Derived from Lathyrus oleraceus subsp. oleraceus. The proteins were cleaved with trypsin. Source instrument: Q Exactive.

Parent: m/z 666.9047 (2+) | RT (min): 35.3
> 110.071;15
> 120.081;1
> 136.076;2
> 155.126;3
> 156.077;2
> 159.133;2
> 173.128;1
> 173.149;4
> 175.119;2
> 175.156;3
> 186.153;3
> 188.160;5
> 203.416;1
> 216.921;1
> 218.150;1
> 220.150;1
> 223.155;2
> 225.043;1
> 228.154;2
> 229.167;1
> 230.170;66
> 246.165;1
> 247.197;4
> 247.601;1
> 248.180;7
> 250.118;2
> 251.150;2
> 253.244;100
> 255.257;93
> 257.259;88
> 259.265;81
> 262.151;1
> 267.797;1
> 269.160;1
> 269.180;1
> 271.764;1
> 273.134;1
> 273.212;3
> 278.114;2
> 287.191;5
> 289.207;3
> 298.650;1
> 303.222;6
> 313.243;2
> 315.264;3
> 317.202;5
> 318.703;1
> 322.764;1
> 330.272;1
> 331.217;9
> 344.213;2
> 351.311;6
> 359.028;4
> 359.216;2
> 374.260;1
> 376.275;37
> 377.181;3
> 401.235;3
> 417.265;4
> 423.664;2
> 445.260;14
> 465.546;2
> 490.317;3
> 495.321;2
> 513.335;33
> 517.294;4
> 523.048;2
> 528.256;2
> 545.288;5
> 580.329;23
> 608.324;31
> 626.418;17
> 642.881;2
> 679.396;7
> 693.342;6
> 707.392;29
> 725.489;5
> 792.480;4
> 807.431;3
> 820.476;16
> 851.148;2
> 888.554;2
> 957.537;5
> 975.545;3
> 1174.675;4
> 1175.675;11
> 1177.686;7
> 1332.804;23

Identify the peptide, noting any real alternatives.
(+229.16)-TNYVLHK(+229.16)
How sure: 99%

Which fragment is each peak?
* 376.28 = y1
* 513.34 = y2
* 626.42 = y3
* 725.49 = y4
* 888.55 = y5
* 331.22 = b1
* 445.26 = b2
* 608.32 = b3
* 707.39 = b4
* 820.48 = b5
* 957.54 = b6
* 495.32 = y2-H2O
* 303.22 = a1
* 417.27 = a2
* 580.33 = a3
* 679.40 = a4
* 792.48 = a5
* 1332.80 = p
* 377.18 = int. NYV
* 110.07 = immonium H
* 136.08 = immonium Y
* 230.17 = intact tag

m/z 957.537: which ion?
The peak at m/z 957.537 is b6: the first 6 residues (TNYVLH), charge 1+.

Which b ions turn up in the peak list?
b1, b2, b3, b4, b5 and b6.